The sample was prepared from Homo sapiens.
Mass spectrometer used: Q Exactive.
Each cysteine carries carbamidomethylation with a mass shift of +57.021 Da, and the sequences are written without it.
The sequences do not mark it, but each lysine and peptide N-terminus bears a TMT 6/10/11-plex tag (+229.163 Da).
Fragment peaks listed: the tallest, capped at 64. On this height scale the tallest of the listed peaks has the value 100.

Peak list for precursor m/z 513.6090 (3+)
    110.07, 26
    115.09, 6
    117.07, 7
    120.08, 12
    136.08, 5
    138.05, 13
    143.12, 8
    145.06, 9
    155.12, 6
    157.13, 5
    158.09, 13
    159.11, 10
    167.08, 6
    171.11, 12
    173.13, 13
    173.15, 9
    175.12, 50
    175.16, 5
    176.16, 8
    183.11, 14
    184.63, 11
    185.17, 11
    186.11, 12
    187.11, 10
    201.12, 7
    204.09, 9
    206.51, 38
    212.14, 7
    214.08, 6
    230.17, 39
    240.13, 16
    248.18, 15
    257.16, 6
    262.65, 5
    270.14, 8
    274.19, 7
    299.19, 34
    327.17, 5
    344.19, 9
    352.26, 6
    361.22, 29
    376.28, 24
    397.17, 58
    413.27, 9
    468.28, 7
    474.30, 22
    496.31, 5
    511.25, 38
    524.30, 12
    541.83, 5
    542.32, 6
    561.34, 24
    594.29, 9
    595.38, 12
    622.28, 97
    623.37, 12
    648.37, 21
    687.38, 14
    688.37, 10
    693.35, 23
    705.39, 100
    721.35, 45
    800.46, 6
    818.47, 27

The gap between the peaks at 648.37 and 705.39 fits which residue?
Gap: 57.02 | Match: glycine (G) | Residue mass: 57.02

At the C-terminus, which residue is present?
The residue is arginine (R).

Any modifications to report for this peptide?
Yes, the peptide bears phosphorylation on S1.

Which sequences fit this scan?
S(ph)PQVLGSSLSVR (99%)

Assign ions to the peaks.
y1 175.12 | y2 274.19 | y3 361.22 | y4 474.30 | y5 561.34 | y6 648.37 | y7 705.39 | y8 818.47 | b1 397.17 | b3 622.28 | b4 721.35 | y1-NH3 158.09 | y2-NH3 257.16 | y3-NH3 344.19 | y7-H2O 687.38 | y7-NH3 688.37 | y8-H2O 800.46 | b3-H3PO4 524.30 | b4-H3PO4 623.37 | a3 594.29 | a4 693.35 | GS-CO internal 117.07 | LG-CO internal 143.12 | GS internal 145.06 | SV-CO internal 159.11 | LG internal 171.11 | SL-CO internal 173.13 | SL-H2O internal 183.11 | SV internal 187.11 | SL internal 201.12 | whole tag 230.17

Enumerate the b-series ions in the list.
b1, b3 and b4.

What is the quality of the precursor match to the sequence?
Expected m/z 513.6095; deviation -1.1 ppm.

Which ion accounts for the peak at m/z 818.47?
You are looking at y8 at m/z 818.47, which corresponds to the last 8 residues (LGSSLSVR), charge 1+.